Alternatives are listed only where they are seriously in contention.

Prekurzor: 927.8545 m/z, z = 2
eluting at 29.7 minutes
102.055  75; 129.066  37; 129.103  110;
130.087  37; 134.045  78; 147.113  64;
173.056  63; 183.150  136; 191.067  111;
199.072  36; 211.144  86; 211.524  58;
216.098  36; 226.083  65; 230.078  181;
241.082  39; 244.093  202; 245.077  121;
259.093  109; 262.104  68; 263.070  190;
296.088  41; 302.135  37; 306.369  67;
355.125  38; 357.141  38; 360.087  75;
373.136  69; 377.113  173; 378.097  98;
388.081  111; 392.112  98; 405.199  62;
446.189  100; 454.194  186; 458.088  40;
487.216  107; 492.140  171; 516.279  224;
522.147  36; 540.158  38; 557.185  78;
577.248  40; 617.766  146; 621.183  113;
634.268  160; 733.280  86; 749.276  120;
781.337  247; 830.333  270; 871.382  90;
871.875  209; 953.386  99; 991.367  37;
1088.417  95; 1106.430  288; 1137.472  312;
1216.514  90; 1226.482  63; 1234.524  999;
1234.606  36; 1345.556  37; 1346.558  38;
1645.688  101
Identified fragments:
m/z 147.113: y1
m/z 405.199: y3
m/z 577.248: y5
m/z 634.268: y6
m/z 781.337: y7
m/z 953.386: y9
m/z 1137.472: y11
m/z 1234.524: y12
m/z 617.766: y12^2+
m/z 230.078: b2
m/z 377.113: b3
m/z 492.140: b4
m/z 621.183: b5
m/z 129.103: y1-H2O
m/z 130.087: y1-NH3
m/z 1216.514: y12-H2O
m/z 1345.556: y13-H2O
m/z 360.087: b3-NH3
m/z 557.185: b5-CH4SO
m/z 173.056: int(GD)
m/z 241.082: int(EE-H2O)
m/z 245.077: int(DE)
m/z 259.093: int(EE)
m/z 263.070: int(DM[Oxidation])
m/z 357.141: int(PSGD)
m/z 378.097: int(DM[Oxidation]D)
m/z 392.112: int(M[Oxidation]DE)
m/z 454.194: int(PPSGD)
m/z 102.055: immonium E
m/z 1346.558: y13-H2O isotope
Interpretation: NDM[Oxidation]DEPPSGDFGGDEEK, probability 99%
PTMs: oxidation on M3; Chemical formula: C74H107N19O35S; Intensity explained: 57%; Protein match: Chromodomain-helicase-DNA-binding protein 4 (CHD4, Q14839); Location: 578-594; Protein's organism: Homo sapiens; Measured neutral mass: 1853.694 Da

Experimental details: Species sampled: Homo sapiens. Sample details: material: T lymphocyte nuclei; silac mix: resting vs IL-2 stimulated 5 min. Enzyme: trypsin. The spectra were recorded with HCD fragmentation.